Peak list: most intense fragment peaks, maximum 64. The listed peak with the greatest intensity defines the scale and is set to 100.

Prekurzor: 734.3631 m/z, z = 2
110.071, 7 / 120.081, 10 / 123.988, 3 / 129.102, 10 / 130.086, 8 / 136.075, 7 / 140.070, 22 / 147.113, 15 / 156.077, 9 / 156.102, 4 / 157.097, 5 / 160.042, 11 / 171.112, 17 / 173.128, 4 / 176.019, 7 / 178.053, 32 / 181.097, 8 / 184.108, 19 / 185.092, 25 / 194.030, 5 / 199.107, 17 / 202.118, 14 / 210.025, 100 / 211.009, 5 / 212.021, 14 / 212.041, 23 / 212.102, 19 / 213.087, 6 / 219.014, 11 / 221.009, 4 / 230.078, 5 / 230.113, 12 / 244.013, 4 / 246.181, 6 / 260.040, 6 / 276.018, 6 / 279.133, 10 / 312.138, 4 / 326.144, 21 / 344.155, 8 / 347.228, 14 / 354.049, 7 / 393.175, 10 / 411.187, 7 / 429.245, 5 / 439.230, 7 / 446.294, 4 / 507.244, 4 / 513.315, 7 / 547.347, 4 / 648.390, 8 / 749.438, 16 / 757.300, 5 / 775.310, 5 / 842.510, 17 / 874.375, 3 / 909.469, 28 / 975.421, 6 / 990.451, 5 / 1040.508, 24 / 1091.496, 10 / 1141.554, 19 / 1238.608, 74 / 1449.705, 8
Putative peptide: QTPTMC[+57.0215]TTTVTVK
P(correct): 0.99
Runners-up: none
Elemental formula: C60H106N16O22S2
Matched intensity: 35%
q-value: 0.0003
Protein match: Desmocollin-1 (DSC1, Q08554)
Taxon: Homo sapiens
Measured neutral mass: 1466.712 Da
Specificity: one end was not made by the enzyme
Order not fixed by the main ion series: Q1-T2
Annotated peaks: y1-H2O 129.10 | y1-NH3 130.09 | y1 147.11 | a2 202.12 | b2-H2O 212.10 | b2-NH3 213.09 | b2 230.11 | y2 246.18 | y3 347.23 | b4-NH3 411.19 | y4 446.29 | y5 547.35 | y6 648.39 | y7 749.44 | y8 909.47 | y9 1040.51 | y10 1141.55 | y11 1238.61

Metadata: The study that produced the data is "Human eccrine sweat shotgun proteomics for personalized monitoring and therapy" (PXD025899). The biological material was derived from Homo sapiens. Conditions of this sample: material: eccrine sweat; clinical group: healthy. Cleavage enzyme: trypsin. MS instrument: Q Exactive Plus. Fragments with a clear isotope pattern were recalculated as singly charged ions.